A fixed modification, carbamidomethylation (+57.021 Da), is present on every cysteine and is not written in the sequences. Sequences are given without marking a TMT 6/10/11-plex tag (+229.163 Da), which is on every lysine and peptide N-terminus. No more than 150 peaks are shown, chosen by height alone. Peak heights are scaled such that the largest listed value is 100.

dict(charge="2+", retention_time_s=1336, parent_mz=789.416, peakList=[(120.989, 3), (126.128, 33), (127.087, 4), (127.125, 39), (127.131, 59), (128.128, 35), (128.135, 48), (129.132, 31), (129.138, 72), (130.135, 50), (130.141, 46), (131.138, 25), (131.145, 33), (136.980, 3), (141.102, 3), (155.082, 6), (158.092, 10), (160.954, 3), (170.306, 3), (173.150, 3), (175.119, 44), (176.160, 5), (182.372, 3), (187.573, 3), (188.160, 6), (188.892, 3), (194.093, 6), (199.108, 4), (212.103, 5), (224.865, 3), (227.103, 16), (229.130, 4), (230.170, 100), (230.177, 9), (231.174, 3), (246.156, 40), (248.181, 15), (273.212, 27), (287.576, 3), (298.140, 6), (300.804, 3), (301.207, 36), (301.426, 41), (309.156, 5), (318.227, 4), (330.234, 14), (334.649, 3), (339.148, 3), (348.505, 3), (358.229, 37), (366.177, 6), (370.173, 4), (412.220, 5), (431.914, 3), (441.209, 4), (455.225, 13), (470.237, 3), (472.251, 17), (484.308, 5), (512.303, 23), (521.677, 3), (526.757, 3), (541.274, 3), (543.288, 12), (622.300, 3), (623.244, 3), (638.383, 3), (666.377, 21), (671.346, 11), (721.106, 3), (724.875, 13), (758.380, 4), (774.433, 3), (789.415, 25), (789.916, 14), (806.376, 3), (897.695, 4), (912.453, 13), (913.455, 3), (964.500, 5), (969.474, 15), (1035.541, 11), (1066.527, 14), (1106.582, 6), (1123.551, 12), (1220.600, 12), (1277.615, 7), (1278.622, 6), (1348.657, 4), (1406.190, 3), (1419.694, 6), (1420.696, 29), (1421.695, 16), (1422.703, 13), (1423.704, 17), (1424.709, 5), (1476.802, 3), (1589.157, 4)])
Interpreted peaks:
- y1 +R, 175.119
- y2 +A, 246.156
- y4 +PE, 472.251
- y5 +A, 543.288
- y7 +GA, 671.346
- y8 +S, 758.380
- y10 +PG, 912.453
- y11 +G, 969.474
- y12 +P, 1066.527
- y13 +G, 1123.551
- y14 +P, 1220.600
- y15 +G, 1277.615
- b1 +A, 301.207
- b2 +G, 358.229
- b4 +PG, 512.303
- b6 +PG, 666.377
- b10, 964.500
- b11 +A, 1035.541
- b12 +A, 1106.582
- y1-NH3, 158.092
- y2-NH3, 229.130
- y4-NH3, 455.225
- a1, 273.212
- a2, 330.234
- a4, 484.308
- a6, 638.383
- p^2, 789.415
- int GP-CO, 127.087
- int GP, 155.082
- int PE-CO, 199.108
- int GPG, 212.103
- int PE, 227.103
- int APE, 298.140
- int GPGP, 309.156
- int PGSGA, 370.173
- int PGSGAA, 441.209
- cleaved tag, 230.170
- reporter ion, 126.128
- reporter ion, 127.125
- reporter ion, 127.131
- reporter ion, 128.128
- reporter ion, 128.135
- reporter ion, 129.132
- reporter ion, 129.138
- reporter ion, 130.135
- reporter ion, 130.141
- reporter ion, 131.138
- reporter ion, 131.145
- cleaved tag isotope, 231.174
- p^2 isotope, 789.916
- y10 isotope, 913.455
- y15 isotope, 1278.622
Peptide: AGPGPGPGSGAAPEAR
Probability correct: 0.99
Molecular formula: C64[13C]4H109N20[15N]O22
Intensity explained: 79%
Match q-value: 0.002
Protein match: Disks large-associated protein 3 (Dlgap3, Q6PFD5)
Residues: 147-162
Peptide ends: one end was not made by the enzyme
Order taken from the database: P7-G8, P13-E14

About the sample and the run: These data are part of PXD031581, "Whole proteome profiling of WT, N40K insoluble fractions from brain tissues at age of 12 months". Source species: Mus musculus. Recorded for this sample: run type: fraction series; material: hippocampus; time: 12 months of age; extract: RIPA-insoluble fraction (8 M urea, 2% SDS); tmt mix: wild type and N40K transgenic; fraction: 25. Peptides were produced with trypsin as the protease. MS instrument: Q Exactive HF | fragmentation: HCD.